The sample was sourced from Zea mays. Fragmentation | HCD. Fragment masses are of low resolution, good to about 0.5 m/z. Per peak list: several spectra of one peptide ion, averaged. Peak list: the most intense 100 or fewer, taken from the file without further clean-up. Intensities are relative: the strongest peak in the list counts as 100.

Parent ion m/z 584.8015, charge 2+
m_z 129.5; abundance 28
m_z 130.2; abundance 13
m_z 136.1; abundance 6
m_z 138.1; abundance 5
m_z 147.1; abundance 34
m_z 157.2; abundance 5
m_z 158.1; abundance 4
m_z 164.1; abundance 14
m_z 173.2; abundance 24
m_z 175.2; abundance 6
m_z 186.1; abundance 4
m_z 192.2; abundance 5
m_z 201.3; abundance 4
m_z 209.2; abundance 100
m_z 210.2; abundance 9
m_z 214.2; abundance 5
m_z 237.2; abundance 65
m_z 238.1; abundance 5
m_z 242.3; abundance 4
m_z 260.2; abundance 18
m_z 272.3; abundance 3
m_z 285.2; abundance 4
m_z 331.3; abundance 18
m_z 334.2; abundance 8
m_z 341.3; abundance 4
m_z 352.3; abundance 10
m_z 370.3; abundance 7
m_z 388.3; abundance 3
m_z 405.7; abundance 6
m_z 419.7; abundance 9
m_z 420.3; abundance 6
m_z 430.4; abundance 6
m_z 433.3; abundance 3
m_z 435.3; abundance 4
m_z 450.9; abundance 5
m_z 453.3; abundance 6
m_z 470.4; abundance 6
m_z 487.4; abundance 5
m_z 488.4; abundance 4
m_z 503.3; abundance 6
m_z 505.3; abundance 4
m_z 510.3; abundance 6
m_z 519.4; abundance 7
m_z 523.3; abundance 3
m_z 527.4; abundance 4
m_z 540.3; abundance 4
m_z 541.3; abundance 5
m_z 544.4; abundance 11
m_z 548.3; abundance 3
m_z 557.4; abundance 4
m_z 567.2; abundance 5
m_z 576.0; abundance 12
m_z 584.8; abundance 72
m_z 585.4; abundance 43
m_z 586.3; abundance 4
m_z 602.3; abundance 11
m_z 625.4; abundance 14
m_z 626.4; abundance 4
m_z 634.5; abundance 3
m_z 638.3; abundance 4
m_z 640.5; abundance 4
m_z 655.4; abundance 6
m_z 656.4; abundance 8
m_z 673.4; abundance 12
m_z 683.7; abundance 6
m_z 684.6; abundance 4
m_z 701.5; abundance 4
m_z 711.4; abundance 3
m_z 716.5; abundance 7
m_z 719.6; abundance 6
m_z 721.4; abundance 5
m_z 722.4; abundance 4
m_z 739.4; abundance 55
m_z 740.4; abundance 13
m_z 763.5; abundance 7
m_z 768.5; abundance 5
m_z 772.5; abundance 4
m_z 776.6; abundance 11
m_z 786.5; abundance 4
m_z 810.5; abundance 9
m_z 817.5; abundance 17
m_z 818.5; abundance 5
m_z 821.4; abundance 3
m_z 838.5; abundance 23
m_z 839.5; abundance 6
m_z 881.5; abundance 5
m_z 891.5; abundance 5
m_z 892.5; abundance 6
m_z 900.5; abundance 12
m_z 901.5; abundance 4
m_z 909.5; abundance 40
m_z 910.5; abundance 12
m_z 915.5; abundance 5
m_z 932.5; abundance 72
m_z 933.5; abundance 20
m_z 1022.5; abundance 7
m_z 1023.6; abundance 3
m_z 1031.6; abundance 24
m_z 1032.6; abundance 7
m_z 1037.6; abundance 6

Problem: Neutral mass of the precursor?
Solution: Mass (neutral) 1167.588 Da, computed as (m/z − 1.00728) × 2.

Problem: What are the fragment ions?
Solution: 147.1 = y1 +K, 260.2 = y2 +I, 331.3 = y3 +A, 430.4 = y4 +V, 544.4 = y5 +N, 716.5 = y7 +GD, 817.5 = y8 +T, 932.5 = y9 +D, 1031.6 = y10 +V, 237.2 = b2 +HV, 352.3 = b3 +D, 453.3 = b4 +T, 510.3 = b5 +G, 625.4 = b6 +D, 739.4 = b7 +N, 838.5 = b8 +V, 909.5 = b9 +A, 1022.5 = b10 +I, 130.2 = y1-NH3, 242.3 = y2-H2O, 527.4 = y5-NH3, 915.5 = y9-NH3, 334.2 = b3-H2O, 435.3 = b4-H2O, 721.4 = b7-H2O, 821.4 = b8-NH3, 891.5 = b9-H2O, 892.5 = b9-NH3, 209.2 = a2, 711.4 = a7, 810.5 = a8, 881.5 = a9, 576.0 = precursor-H2O++, 626.4 = b6 13C, 740.4 = b7 13C, 818.5 = y8 13C, 839.5 = b8 13C, 910.5 = b9 13C, 933.5 = y9 13C, 1023.6 = b10 13C, 1032.6 = y10 13C

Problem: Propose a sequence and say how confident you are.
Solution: HVDTGDNVAIK
Est. probability: 99%
Other contenders: none found